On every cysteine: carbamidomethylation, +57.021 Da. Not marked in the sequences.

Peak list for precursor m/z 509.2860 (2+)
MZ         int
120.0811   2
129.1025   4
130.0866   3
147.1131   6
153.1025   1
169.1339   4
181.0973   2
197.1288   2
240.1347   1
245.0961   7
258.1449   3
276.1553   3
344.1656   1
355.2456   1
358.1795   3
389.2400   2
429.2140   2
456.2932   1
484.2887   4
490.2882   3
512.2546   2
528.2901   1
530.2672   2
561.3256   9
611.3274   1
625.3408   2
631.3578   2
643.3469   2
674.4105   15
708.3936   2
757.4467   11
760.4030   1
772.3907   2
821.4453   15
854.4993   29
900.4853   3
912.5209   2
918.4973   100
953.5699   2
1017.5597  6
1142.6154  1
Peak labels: y(8) at 918.4973, y(8)-CH4SO at 854.4993, y(6) at 674.4105, y(7) at 821.4453, y(7)-CH4SO at 757.4467, y(5) at 561.3256, internal-PM(+15.99) at 245.0961, y(1) at 147.1131, a(2) at 169.1339, y(1)-H2O at 129.1025, internal-PM(+15.99)I at 358.1795, y(8)-H2O at 900.4853, y(2) at 276.1553, y(1)-NH3 at 130.0866, y(2)-H2O at 258.1449, y(4) at 490.2882, b(2) at 197.1288, internal-PM(+15.99)IA at 429.2140, internal-PM(+15.99)IAT at 530.2672, internal-PM(+15.99)IATL at 643.3469, y(3) at 389.2400, b(6)-H2O at 611.3274, b(5) at 528.2901, b(3) at 344.1656
Proposed sequence: VPM(+15.99)IATLEK - 99%
PTMs: oxidation on M3; Backbone bonds with an ion: 8 of 8; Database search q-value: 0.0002; Precursor neutral mass: 1016.557 Da

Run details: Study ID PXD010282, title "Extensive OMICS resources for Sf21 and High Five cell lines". The study's record names Spodoptera frugiperda and Trichoplusia ni. Recorded for this sample: strain: High Five; material: cells; extract: tryptic peptides, high pH reversed-phase prefractionated; method: MaxQuant Andromeda peak list, HCD FTMS. Cleavage enzyme: trypsin. Peaks come from MaxQuant's processed lists, in which most multiply charged fragments are given as 1+.